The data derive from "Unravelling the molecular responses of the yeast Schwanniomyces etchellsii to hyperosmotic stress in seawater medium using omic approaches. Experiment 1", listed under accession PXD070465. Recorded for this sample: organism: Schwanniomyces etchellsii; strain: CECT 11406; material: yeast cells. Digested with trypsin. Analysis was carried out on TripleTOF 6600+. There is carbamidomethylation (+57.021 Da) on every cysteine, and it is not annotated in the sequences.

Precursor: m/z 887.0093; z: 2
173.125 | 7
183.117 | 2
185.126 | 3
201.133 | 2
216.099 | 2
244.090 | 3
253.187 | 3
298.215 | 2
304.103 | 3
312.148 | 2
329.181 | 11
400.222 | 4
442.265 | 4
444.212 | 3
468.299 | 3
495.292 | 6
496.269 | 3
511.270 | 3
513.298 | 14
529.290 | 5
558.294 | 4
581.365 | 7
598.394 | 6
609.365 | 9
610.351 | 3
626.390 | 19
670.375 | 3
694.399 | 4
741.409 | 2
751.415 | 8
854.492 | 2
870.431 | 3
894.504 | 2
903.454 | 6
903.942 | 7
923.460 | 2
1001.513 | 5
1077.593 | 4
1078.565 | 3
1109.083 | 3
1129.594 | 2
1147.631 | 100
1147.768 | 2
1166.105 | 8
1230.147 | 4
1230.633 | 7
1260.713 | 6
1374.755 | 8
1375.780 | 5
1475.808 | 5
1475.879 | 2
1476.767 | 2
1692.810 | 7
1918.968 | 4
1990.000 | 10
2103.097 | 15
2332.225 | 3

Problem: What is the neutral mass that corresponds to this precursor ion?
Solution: Neutral mass: 1772.004 Da; formula: (m/z − 1.00728) × 2.

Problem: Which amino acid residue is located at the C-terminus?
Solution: Lysine, symbol K.

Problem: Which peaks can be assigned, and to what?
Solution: b2 at 185.126, internal TN at 216.099, b3 at 298.215, internal LLTN at 442.265, b5-H2O at 495.292, b5-NH3 at 496.269, internal NIPW at 511.270, b5 at 513.298, a6 at 598.394, b6-NH3 at 609.365, b6 at 626.390, y5 at 694.399, y6 at 751.415, y9 at 1147.631, y10 at 1260.713, y11 at 1374.755, y12 at 1475.808

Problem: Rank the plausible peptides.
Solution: ALLTNIPWLGWTFLK
Confidence: almost certain, 99%
Apparently also in the isolation window: SLQDIIAILGMDELSEADKLTVER, 3+, precursor 887.13. Ions: b3 at 329.181, b4 at 444.212, b6 at 670.375, y15 at 1692.810, y19 at 2103.097